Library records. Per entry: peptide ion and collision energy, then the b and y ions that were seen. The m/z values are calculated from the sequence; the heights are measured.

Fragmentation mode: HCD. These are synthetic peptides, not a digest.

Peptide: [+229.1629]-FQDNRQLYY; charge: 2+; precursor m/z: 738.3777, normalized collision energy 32
182.081	30	y1
345.145	110	y2
377.239	160	b1
428.719	40	y6^2
445.738	210	b5^2
505.297	120	b2
509.767	140	b6^2
566.309	240	b7^2
620.324	999	b3
647.841	360	b8^2
734.367	100	b4
742.388	40	y5
856.431	999	y6
890.468	50	b5
971.458	60	y7
1018.527	20	b6
1099.517	180	y8
1131.611	30	b7

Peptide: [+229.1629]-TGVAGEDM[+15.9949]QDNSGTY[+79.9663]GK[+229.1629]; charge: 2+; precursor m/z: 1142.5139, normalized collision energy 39
331.218	440	b1
376.276	390	y1
388.239	849	b2
433.297	609	y2
487.308	999	b3
558.345	529	b4
615.366	230	b5
676.327	240	y3
744.409	290	b6
777.375	120	y4
834.396	270	y5
859.436	729	b7
921.428	180	y6
1006.471	20	b8
1035.471	190	y7
1150.498	30	y8
1249.557	30	b10

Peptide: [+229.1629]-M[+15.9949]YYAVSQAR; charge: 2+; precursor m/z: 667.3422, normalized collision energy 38
175.119	999	y1
246.156	130	y2
374.215	110	y3
377.206	200	b1
461.247	130	y4
540.269	80	b2
560.315	110	y5
631.352	200	y6
703.332	70	b3
774.369	160	b4
794.416	190	y7
873.438	60	b5
957.479	270	y8
960.470	30	b6
1088.528	20	b7

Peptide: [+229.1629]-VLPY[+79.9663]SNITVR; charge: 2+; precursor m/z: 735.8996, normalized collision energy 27
175.119	300	y1
274.187	80	y2
329.239	919	b1
375.235	130	y3
442.323	999	b2
488.319	30	y4
515.242	30	y8^2
571.784	40	y9^2
602.362	10	y5
782.405	10	b4
983.480	30	b6
1029.476	350	y8
1096.564	40	b7
1142.561	240	y9
1296.680	30	b9

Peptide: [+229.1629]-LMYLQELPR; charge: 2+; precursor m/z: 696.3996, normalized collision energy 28
175.119	170	y1
272.172	320	y2
343.254	729	b1
385.256	999	y3
474.295	380	b2
514.298	60	y4
637.358	300	b3
642.357	160	y5
750.442	310	b4
755.441	210	y6
878.501	180	b5
918.504	290	y7
1007.543	799	b6
1049.545	589	y8
1120.627	589	b7

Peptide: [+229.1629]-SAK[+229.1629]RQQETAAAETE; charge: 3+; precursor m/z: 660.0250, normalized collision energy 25
148.060	237	y1
249.108	650	y2
378.151	37	y3
520.225	37	y5
643.883	75	b7^2
729.925	100	b9^2
765.444	137	b10^2
800.962	350	b11^2
865.484	999	b12^2
916.007	262	b13^2

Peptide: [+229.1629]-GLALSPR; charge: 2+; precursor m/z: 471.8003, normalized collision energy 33
175.119	230	y1
272.172	150	y2
287.192	90	b1
359.204	60	y3
400.276	140	b2
471.313	999	b3
543.325	110	y5
584.397	430	b4
656.409	70	y6
671.429	649	b5
768.482	60	b6

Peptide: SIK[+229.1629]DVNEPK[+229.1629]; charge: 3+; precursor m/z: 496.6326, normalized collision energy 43
201.123	60	b2
237.168	170	y2^2
279.694	20	b3^2
337.208	20	b4^2
376.276	470	y1
473.328	999	y2
558.381	120	b3
602.371	50	y3
644.387	20	y7^2
673.408	400	b4
716.414	110	y4
772.477	30	b5
815.482	10	y5
886.520	20	b6

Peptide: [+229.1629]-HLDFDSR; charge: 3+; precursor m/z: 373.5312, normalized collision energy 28
175.119	70	y1
184.118	210	b1^2
240.660	40	b2^2
262.151	839	y2
262.627	20	y4^2
298.174	649	b3^2
367.229	999	b1
371.708	20	b4^2
377.178	210	y3
429.221	70	b5^2
480.313	50	b2
524.246	210	y4
595.340	110	b3
639.273	230	y5
752.357	20	y6

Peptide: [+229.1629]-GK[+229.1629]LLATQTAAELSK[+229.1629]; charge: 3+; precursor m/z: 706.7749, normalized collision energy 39
232.158	10	y2^2
287.192	40	b1
322.728	120	b2^2
376.276	579	y1
379.270	360	b3^2
435.812	849	b4^2
463.308	999	y2
471.331	699	b5^2
521.855	579	b6^2
576.392	669	y3
585.884	909	b7^2
636.408	679	b8^2
644.450	100	b2
671.927	480	b9^2
705.434	440	y4
707.445	490	b10^2
757.534	110	b3
771.966	250	b11^2
776.472	460	y5
828.508	30	b12^2
847.509	280	y6
870.618	140	b4
872.024	20	b13^2
941.655	120	b5
948.556	200	y7
1042.703	70	b6
1076.615	40	y8
1170.761	50	b7
1177.663	40	y9
1248.700	50	y10
1271.809	20	b8
1361.784	10	y11

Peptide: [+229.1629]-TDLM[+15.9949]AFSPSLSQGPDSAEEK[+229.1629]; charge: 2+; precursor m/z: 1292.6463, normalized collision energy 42
331.218	130	b1
376.276	350	y1
446.245	999	b2
505.318	220	y2
559.329	380	b3
634.361	150	y3
705.398	90	y4
706.364	110	b4
777.401	50	b5
792.430	230	y5
907.457	20	y6
924.470	40	b6
1004.510	80	y7
1011.502	20	b7
1061.531	150	y8
1189.590	20	y9
1276.622	40	y10
1389.706	10	y11
1573.791	30	y13

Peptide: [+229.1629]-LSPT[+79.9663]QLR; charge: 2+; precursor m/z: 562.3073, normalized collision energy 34
175.119	999	y1
288.203	140	y2
343.254	549	b1
416.262	360	y3
430.286	639	b2
949.496	50	b6

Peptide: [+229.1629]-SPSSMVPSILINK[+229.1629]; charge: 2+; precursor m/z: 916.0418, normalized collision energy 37
317.202	649	b1
376.276	559	y1
490.319	500	y2
501.287	90	b3
507.331	10	y7^2
588.319	330	b4
603.403	320	y3
716.487	280	y4
719.360	869	b5
757.944	20	y12^2
818.428	739	b6
829.571	70	y5
1002.513	120	b8
1013.656	999	y7
1112.724	90	y8
1115.597	130	b9
1228.681	110	b10
1243.765	30	y9
1330.797	30	y10
1341.765	50	b11
1417.829	20	y11
1455.808	30	b12
1514.881	140	y12